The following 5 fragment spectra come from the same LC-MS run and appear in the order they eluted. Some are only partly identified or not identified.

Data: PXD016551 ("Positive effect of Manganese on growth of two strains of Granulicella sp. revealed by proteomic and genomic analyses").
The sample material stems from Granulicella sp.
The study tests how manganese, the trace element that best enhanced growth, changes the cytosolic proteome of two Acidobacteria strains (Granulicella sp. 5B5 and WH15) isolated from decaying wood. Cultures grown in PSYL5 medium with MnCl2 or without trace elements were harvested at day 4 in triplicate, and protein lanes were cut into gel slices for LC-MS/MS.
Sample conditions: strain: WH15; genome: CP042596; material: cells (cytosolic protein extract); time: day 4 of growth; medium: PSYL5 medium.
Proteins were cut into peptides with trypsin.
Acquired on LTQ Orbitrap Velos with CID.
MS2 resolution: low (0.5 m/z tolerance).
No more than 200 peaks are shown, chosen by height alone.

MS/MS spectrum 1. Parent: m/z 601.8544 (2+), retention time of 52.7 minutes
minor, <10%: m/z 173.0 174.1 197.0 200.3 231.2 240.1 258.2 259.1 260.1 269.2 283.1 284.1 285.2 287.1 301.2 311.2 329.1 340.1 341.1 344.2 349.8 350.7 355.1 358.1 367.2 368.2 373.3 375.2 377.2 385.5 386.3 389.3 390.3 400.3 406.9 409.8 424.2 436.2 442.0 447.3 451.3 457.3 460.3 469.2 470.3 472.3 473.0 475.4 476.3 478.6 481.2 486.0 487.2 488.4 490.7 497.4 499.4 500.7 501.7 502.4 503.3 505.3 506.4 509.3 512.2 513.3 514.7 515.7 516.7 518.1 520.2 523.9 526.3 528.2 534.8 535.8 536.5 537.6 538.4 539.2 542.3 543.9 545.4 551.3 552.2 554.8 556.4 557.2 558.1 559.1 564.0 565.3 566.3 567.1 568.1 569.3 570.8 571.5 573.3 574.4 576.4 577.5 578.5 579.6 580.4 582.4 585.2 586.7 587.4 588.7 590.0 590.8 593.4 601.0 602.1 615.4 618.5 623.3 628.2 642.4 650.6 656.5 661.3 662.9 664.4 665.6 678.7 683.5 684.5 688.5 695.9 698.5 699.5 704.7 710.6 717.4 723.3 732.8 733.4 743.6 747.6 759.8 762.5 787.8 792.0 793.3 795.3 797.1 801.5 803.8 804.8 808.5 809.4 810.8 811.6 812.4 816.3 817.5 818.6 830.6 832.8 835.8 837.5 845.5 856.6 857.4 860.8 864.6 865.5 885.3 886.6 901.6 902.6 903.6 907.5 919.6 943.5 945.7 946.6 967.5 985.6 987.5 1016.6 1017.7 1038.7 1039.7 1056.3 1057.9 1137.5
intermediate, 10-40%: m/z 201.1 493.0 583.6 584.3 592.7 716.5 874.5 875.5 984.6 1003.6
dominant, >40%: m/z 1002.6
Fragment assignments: 373.3 = y3, 716.5 = y6, 817.5 = y7, 874.5 = y8, 1002.6 = y10, 201.1 = b2, 258.2 = b3, 329.1 = b4, 386.3 = b5, 499.4 = y4-NH3, 984.6 = y10-H2O, 493.0 = y10-H2O^2+, 469.2 = b6-H2O, 582.4 = b7-H2O, 1038.7 = b11-H2O, 301.2 = a4, 592.7 = precursor-H2O^2+, 717.4 = y6 M+1, 818.6 = y7 M+1, 875.5 = y8 M+1, 1003.6 = y10 M+1, 1039.7 = b11-H2O M+1
Proposed peptide: TVGAGTISE(+14.02)IIK
Estimated confidence: more likely than not

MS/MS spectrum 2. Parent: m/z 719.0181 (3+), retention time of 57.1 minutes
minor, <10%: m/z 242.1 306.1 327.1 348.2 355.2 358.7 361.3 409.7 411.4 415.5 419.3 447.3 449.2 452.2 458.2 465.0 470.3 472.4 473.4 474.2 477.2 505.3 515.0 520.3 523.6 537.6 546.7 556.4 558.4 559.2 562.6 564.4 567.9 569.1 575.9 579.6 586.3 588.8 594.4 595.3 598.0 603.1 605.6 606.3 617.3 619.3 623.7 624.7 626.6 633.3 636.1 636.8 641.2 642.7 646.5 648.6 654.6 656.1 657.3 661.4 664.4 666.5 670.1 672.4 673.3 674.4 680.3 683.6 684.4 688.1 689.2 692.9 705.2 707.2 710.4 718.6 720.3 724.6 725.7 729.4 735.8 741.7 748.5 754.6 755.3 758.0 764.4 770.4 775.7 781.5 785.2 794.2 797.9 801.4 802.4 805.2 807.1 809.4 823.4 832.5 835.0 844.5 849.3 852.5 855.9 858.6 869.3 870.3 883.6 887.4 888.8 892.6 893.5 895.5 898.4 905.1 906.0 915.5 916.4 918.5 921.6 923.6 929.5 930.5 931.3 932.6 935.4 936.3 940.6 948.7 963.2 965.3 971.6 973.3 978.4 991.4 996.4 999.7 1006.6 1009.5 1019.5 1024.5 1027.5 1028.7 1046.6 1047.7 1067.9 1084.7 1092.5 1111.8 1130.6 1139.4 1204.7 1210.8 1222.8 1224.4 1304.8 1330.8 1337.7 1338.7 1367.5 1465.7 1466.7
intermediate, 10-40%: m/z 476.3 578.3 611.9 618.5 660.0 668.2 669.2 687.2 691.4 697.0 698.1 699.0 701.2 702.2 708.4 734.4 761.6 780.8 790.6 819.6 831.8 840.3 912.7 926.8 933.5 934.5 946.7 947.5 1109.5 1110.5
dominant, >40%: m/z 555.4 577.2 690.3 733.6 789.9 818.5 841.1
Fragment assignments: 361.3 = y3, 476.3 = y4, 577.2 = y5, 761.6 = y7, 933.5 = y9, 1046.6 = y10, 946.7 = b8, 1109.5 = b9, 555.4 = b9^2+, 1222.8 = b10, 611.9 = b10^2+, 698.1 = b12^2+, 789.9 = b14^2+, 840.3 = b15^2+, 926.8 = b17^2+, 991.4 = b18^2+, 669.2 = y12^2+ or b11^2+, 690.3 = y6 or b6, 733.6 = y13^2+ or b13^2+, 818.5 = y8 or b7, 477.2 = y4 M+1, 578.3 = y5 M+1, 947.5 = b8 M+1, 1047.7 = y10 M+1, 1110.5 = b9 M+1
Proposed peptide: TVLTM(+15.99)QQQYLDGAITN(+0.98)GER
Estimated confidence: almost certain
Monoisotopic mass: 2154.0263 Da
Error: +2.9 ppm
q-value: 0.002
Order not fixed by the main ion series: T1-Q8, D11-G12, A13-I14

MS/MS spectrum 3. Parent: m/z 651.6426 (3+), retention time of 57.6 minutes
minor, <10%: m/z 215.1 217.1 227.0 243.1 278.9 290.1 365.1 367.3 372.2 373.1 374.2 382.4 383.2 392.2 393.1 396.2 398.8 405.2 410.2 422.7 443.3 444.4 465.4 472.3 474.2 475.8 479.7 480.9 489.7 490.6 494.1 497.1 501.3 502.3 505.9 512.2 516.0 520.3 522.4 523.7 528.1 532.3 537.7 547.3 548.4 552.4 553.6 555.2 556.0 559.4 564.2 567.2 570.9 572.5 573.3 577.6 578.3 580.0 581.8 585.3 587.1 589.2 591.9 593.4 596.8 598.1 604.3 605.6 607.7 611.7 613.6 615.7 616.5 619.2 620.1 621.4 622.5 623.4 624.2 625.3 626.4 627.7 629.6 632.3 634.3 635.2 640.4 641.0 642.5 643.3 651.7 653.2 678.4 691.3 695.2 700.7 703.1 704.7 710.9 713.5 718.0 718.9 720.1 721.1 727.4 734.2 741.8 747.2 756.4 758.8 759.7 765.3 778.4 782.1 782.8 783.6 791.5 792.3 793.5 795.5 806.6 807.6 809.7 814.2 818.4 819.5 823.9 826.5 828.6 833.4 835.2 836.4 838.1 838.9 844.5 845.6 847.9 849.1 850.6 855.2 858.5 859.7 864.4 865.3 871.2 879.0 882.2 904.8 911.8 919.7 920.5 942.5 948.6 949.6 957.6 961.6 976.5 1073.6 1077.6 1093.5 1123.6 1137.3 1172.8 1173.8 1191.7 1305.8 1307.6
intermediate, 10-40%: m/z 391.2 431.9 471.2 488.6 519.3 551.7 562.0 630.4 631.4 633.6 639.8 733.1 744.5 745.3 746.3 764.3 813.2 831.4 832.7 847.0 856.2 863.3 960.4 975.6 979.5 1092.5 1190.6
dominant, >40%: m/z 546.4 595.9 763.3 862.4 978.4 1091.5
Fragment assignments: 290.1 = y2, 391.2 = y3, 519.3 = y4, 763.3 = y6, 862.4 = y7, 431.9 = y7^2+, 975.6 = y8, 488.6 = y8^2+, 562.0 = y9^2+, 831.4 = b8, 978.4 = b9, 1091.5 = b10, 546.4 = b10^2+, 1190.6 = b11, 595.9 = b11^2+, 832.7 = b15^2+, 745.3 = y6-H2O, 844.5 = y7-H2O, 480.9 = b9-H2O^2+, 520.3 = y4 M+1, 764.3 = y6 M+1, 863.3 = y7 M+1, 976.5 = y8 M+1, 979.5 = b9 M+1, 1092.5 = b10 M+1, 1191.7 = b11 M+1
Proposed peptide: VEEVGDTTFLVDQ(+0.98)QTDR
Estimated confidence: highly likely
Runners-up: VEEVGDTTFLVDQQ(+0.98)TDR, less likely
Positional isomers that this scan does not fully resolve.
Monoisotopic mass: 1951.9011 Da
Error: +2.5 ppm
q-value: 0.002
Order not fixed by the main ion series: V1-T8, D12-Q13, D16-R17

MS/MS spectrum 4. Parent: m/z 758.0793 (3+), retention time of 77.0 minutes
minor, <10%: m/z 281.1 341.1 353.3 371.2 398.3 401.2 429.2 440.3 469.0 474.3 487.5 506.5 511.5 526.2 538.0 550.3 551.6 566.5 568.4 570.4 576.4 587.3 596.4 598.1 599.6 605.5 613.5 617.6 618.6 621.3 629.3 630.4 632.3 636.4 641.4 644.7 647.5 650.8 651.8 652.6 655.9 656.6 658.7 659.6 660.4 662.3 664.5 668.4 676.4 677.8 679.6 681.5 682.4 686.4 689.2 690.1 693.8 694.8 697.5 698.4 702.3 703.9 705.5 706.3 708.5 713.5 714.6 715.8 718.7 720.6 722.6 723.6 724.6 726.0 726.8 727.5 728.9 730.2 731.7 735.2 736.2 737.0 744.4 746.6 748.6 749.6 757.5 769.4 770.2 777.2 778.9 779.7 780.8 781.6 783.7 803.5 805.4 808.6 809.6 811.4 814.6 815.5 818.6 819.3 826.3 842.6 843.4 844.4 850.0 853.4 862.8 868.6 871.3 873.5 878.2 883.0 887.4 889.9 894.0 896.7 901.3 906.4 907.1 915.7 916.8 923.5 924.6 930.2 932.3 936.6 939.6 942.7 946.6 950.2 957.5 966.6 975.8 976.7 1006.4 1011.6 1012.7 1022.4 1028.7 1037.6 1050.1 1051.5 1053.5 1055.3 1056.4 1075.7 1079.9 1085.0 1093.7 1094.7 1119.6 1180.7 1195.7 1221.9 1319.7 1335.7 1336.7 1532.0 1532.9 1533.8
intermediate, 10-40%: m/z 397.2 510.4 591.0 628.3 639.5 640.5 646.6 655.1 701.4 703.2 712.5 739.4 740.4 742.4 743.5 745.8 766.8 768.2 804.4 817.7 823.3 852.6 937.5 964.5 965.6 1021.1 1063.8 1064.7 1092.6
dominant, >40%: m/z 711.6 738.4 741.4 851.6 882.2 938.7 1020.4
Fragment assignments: 397.2 = y3, 510.4 = y4, 639.5 = y5, 738.4 = y6, 851.6 = y7, 964.5 = y8, 1092.6 = y9, 1335.7 = y11, 668.4 = y11^2+, 1532.0 = y13, 766.8 = y13^2+, 823.3 = y14^2+, 628.3 = b5, 741.4 = b6, 937.5 = b8, 1051.5 = b9, 591.0 = b10^2+, 655.1 = b11^2+, 711.6 = b12^2+, 768.2 = b13^2+, 817.7 = b14^2+, 882.2 = b15^2+, 938.7 = b16^2+, 1020.4 = b17^2+, 1063.8 = b18^2+, 511.5 = y4 M+1, 629.3 = b5 M+1, 640.5 = y5 M+1, 739.4 = y6 M+1, 742.4 = b6 M+1, 852.6 = y7 M+1, 965.6 = y8 M+1, 1093.7 = y9 M+1, 1336.7 = y11 M+1, 1532.9 = y13 M+1
Proposed peptide: RED(+14.02)VNLPVNEQLIVELYSK
Estimated confidence: less likely
Runners-up: RE(+14.02)DVNLPVNEQLIVELYSK, less likely; R(+14.02)EDVNLPVNEQLIVELYSK, less likely
Positional isomers that this scan does not fully resolve.

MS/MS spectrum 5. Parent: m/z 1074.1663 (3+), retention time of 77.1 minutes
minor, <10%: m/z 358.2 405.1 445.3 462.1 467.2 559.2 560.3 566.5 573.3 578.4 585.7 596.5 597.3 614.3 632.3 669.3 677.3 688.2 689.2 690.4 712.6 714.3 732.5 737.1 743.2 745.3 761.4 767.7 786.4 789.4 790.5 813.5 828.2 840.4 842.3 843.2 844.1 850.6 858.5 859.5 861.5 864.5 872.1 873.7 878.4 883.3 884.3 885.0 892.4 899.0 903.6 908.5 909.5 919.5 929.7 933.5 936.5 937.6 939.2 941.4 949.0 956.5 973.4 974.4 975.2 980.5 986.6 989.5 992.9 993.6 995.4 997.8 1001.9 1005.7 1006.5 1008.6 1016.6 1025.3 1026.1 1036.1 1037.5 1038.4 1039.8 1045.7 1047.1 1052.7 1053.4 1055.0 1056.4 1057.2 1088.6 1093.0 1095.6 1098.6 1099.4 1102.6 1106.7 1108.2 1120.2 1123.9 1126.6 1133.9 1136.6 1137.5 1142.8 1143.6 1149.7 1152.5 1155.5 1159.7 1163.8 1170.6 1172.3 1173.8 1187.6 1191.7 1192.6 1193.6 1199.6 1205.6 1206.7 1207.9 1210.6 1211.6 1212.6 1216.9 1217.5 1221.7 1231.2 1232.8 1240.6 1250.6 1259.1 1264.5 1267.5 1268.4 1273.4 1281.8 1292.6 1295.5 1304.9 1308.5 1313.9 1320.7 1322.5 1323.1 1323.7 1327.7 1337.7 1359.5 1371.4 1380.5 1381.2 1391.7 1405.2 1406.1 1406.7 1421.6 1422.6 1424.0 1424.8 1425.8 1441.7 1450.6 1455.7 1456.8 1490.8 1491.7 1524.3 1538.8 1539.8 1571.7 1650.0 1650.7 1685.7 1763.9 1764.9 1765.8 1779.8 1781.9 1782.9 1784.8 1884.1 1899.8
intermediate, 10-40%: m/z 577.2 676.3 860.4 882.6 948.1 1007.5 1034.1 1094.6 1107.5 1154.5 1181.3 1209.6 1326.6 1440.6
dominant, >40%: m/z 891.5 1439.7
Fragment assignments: 405.1 = y3, 462.1 = y4, 577.2 = y5, 676.3 = y6, 789.4 = y7, 936.5 = y8, 1037.5 = y9, 1094.6 = y10, 1209.6 = y11, 1337.7 = y12, 669.3 = y12^2+, 1424.8 = y13, 1571.7 = y14, 1781.9 = y16, 891.5 = y16^2+, 948.1 = y17^2+, 1005.7 = y18^2+, 1034.1 = y19^2+, 1107.5 = y20^2+, 1181.3 = y21^2+, 761.4 = b6, 860.4 = b7, 1007.5 = b8, 1154.5 = b9, 1326.6 = b11, 1439.7 = b12, 1006.5 = b17^2+, 1323.1 = b23^2+, 882.6 = y16-H2O^2+, 614.3 = b5-H2O, 842.3 = b7-H2O, 1193.6 = b10-H2O, 1308.5 = b11-H2O, 1421.6 = b12-H2O, 578.4 = y5 M+1, 677.3 = y6 M+1, 790.5 = y7 M+1, 843.2 = b7-H2O M+1, 861.5 = b7 M+1, 937.6 = y8 M+1, 1008.6 = b8 M+1, 1038.4 = y9 M+1, 1095.6 = y10 M+1, 1155.5 = b9 M+1, 1210.6 = y11 M+1, 1327.7 = b11 M+1, 1425.8 = y13 M+1, 1440.6 = b12 M+1, 1782.9 = y16 M+1
Proposed peptide: DMKEQEVFFGDIPLM(+15.99)SQN(+0.98)GTFIVN(+0.98)GTER
Estimated confidence: highly likely
Monoisotopic mass: 3219.4740 Da
Error: +0.9 ppm
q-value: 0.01
Order not fixed by the main ion series: D1-E6, P13-L14, T26-R28